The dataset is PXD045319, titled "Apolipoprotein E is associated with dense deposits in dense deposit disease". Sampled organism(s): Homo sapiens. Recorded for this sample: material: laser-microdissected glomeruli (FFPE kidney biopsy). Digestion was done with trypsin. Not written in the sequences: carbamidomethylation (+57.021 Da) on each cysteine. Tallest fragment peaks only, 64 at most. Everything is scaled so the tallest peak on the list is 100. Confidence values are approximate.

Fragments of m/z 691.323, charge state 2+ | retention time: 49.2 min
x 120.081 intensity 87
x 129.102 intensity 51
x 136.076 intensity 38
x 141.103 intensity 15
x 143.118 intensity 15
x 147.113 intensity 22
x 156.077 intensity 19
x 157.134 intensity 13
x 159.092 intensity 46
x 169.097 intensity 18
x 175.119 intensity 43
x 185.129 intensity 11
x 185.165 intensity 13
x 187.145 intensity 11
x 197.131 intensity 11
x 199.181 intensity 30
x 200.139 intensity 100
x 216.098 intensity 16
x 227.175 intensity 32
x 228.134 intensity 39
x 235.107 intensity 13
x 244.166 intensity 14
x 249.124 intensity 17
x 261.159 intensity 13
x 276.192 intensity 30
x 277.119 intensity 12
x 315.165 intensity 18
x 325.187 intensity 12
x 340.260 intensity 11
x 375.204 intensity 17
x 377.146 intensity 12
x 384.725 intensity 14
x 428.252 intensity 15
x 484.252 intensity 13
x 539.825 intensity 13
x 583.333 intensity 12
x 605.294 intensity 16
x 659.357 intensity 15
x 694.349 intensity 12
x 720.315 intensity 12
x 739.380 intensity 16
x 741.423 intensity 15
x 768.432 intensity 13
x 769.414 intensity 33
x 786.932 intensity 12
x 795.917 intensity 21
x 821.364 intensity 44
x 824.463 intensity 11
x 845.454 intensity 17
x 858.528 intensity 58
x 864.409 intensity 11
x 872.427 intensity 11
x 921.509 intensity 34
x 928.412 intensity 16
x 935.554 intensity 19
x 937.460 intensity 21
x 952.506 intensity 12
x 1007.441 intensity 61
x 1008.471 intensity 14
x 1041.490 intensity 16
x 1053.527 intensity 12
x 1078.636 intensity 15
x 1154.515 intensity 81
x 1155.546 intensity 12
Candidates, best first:
1) NIFWTDSN[Deamidated]LDR [fairly high, 90%]
Bonds covered: 6 of 10
From protein: Nidogen-1 (NID1, P14543)
Location: 1034-1044
Precursor neutral mass: 1380.631 Da
Marked peaks: 120.081 [imm F], 159.092 [imm W], 175.119 [y1], 200.139 [a2], 228.134 [b2], 375.204 [b3], 605.294 [y5], 720.315 [y6], 821.364 [y7], 1007.441 [y8], 1154.515 [y9]